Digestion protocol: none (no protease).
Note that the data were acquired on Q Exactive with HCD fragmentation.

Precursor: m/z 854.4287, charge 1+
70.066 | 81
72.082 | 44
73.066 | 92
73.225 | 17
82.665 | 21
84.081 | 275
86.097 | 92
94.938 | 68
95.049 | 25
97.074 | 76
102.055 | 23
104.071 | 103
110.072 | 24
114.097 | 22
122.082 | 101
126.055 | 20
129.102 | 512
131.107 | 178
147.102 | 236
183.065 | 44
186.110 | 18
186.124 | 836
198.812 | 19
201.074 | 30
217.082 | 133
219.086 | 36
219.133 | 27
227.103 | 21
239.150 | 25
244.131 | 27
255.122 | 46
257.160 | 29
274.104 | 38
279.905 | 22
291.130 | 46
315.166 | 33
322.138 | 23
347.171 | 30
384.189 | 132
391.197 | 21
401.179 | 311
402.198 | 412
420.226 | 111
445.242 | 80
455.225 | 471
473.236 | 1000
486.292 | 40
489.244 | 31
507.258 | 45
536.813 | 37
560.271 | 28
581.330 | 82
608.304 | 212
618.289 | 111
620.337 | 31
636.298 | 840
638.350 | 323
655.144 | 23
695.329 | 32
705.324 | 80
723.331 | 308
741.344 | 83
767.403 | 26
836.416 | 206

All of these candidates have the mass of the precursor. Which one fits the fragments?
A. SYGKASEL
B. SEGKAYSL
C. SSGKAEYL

B, SEGKAYSL. Match counts for b and y ions: 3 for A, 9 for B and 3 for C.

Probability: 99%
Fragment ions: {"b5": 473.24, "b6": 636.30, "int GK": 186.12, "b5-H2O": 455.23, "b4": 402.20, "y6": 638.35, "b7": 723.33, "immonium K-NH3": 84.08, "a6": 608.30, "prec-H2O": 836.42, "b2": 217.08, "b4-H2O": 384.19, "int GKAY": 420.23, "b6-H2O": 618.29, "immonium L/I": 86.10, "y5": 581.33, "b7-H2O": 705.32, "a5": 445.24, "b3": 274.10, "int EGK": 315.17, "y6-H2O": 620.34, "int GKA": 257.16, "y2": 219.13, "int AYS": 322.14, "immonium E": 102.06}